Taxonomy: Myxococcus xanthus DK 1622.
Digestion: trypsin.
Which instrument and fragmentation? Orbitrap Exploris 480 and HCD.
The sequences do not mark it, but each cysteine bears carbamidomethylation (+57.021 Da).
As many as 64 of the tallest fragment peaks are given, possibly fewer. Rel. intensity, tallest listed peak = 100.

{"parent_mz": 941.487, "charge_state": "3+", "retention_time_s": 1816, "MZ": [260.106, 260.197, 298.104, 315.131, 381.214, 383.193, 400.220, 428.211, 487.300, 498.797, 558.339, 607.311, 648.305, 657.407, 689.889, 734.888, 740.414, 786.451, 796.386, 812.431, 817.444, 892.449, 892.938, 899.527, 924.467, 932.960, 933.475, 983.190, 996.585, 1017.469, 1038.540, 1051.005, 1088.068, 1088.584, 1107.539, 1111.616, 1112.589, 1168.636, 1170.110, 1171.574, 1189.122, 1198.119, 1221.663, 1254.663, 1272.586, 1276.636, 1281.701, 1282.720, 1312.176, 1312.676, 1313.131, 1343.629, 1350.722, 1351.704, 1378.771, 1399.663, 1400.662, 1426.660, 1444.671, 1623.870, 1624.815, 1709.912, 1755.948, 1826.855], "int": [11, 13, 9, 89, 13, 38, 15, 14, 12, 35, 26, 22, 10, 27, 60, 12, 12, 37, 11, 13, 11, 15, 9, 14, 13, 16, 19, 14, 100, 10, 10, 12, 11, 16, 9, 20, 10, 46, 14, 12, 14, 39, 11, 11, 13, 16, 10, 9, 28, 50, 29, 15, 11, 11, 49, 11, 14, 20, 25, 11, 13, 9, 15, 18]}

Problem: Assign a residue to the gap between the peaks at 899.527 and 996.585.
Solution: Between the peaks lies a gap of 97.058, matching proline (P), for which the residue mass is 97.053.

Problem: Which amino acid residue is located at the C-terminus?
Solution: Arginine (R).

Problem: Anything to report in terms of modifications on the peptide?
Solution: No modification to report.

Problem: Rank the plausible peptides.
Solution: AQDIGYVETHGTATPLGDPIEVAALQR
Est. probability: 0.90

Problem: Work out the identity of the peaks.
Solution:
b3-NH3 298.104
b3 315.131
int PLGD 383.193
a4 400.220
b4 428.211
y4 487.300
y9++ 498.797
y5 558.339
b6 648.305
y6 657.407
y13++ 689.889
y14++ 740.414
y7 786.451
y16-H2O++ 817.444
y8 899.527
y9 996.585
y20++ 1038.540
y21++ 1088.068
y10 1111.616
y11 1168.636
y23-H2O++ 1189.122
y23++ 1198.119
y24++ 1254.663
b12 1272.586
y25++ 1312.176
y25++ M+1 1312.676
b13 1343.629
y13 1378.771
b14-H2O 1426.660
b14 1444.671
b18 1826.855

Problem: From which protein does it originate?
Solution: Non-ribosomal peptide synthetase/polyketide synthase (MXAN_3779, Q1D5W2), residues 6730 to 6756.

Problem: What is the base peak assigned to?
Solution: m/z 996.585 is assigned as y9, that is, the last 9 residues (PIEVAALQR), charge 1+.

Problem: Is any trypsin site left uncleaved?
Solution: No, none.